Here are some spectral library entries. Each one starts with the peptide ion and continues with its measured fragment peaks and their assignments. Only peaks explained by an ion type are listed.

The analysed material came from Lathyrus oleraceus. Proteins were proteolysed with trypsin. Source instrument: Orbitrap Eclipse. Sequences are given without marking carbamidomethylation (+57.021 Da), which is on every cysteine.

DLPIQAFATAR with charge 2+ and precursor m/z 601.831
1. 86.096:3 (imm. L/I)
2. 101.071:1 (imm. Q)
3. 120.081:2 (imm. F)
4. 175.119:4 (y1)
5. 183.149:50 (LP-28 internal)
6. 201.123:36 (a2)
7. 211.144:18 (LP internal)
8. 229.119:5 (b2)
9. 242.150:2 (IQ internal)
10. 246.156:2 (y2)
11. 326.171:8 (b3)
12. 339.203:18 (PIQ internal)
13. 347.204:4 (y3)
14. 373.701:7 (y7-18^2)
15. 382.706:2 (y7^2)
16. 410.240:6 (PIQA internal)
17. 418.241:10 (y4)
18. 439.250:3 (b4)
19. 479.261:4 (y9-17^2)
20. 487.775:48 (y9^2)
21. 557.309:2 (PIQAF internal)
22. 565.309:26 (y5)
23. 628.341:1 (PIQAFA internal)
24. 636.346:51 (y6)
25. 746.393:4 (y7-18)
26. 747.378:9 (y7-17)
27. 764.404:100 (y7)
28. 877.488:25 (y8)
29. 974.539:41 (y9)
Match confidence: 0.99

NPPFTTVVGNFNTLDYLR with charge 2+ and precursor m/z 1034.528
1. 120.081:6 (imm. F)
2. 136.076:3 (imm. Y)
3. 175.119:12 (y1)
4. 184.108:34 (a2)
5. 212.103:10 (b2)
6. 288.203:4 (y2)
7. 291.147:6 (b3-18)
8. 292.130:9 (b3-17)
9. 309.156:13 (b3)
10. 328.165:6 (PFT-18 internal)
11. 342.182:8 (PPF internal)
12. 346.177:8 (PFT internal)
13. 428.233:3 (a4)
14. 439.201:6 (b4-17)
15. 443.230:8 (PPFT internal)
16. 447.226:5 (PFTT internal)
17. 451.268:38 (y3)
18. 456.226:6 (b4)
19. 540.250:8 (b5-17)
20. 544.281:6 (PPFTT internal)
21. 546.295:3 (PFTTV internal)
22. 557.272:4 (b5)
23. 566.295:8 (y4)
24. 640.311:3 (b6-18)
25. 641.298:6 (b6-17)
26. 643.344:7 (PPFTTV internal)
27. 645.360:4 (PFTTVV internal)
28. 679.378:5 (y5)
29. 739.377:4 (b7-18)
30. 740.363:7 (b7-17)
31. 757.382:6 (b7)
32. 780.423:4 (y6)
33. 856.456:5 (b8)
34. 894.472:9 (y7)
35. 920.477:8 (y16-17^2)
36. 969.005:17 (y17-17^2)
37. 977.514:10 (y17^2)
38. 1026.017:10 (parent-17^2)
39. 1041.534:13 (y8)
40. 1155.574:13 (y9)
41. 1156.580:14 (b11-18)
42. 1195.580:6 (y10-17)
43. 1212.600:72 (y10)
44. 1213.603:100 (y10 isotope)
45. 1294.651:5 (y11-17)
46. 1311.669:57 (y11)
47. 1410.735:20 (y12)
48. 1494.756:4 (y13-17)
49. 1511.789:17 (y13)
50. 1612.837:9 (y14)
51. 1856.974:4 (y16)
Match confidence: 0.99

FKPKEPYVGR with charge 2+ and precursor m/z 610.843
1. 120.081:4 (imm. F)
2. 136.075:1 (imm. Y)
3. 175.119:4 (y1)
4. 226.155:14 (KP internal)
5. 232.141:1 (y2)
6. 240.135:2 (KE-18 internal)
7. 258.146:2 (KE internal)
8. 259.144:2 (b2-17)
9. 276.170:11 (b2)
10. 337.187:2 (PKE-18 internal)
11. 355.198:12 (PKE internal)
12. 424.735:5 (y7^2)
13. 464.256:2 (y8-18^2)
14. 473.262:50 (y8^2)
15. 494.273:1 (y4)
16. 537.309:8 (y9^2)
17. 574.298:1 (y5-17)
18. 591.325:46 (y5)
19. 630.361:1 (b5)
20. 702.356:3 (y6-18)
21. 714.379:1 (PKEPYV internal)
22. 720.367:25 (y6)
23. 848.461:10 (y7)
24. 928.487:3 (y8-17)
25. 945.513:100 (y8)
Match confidence: 0.99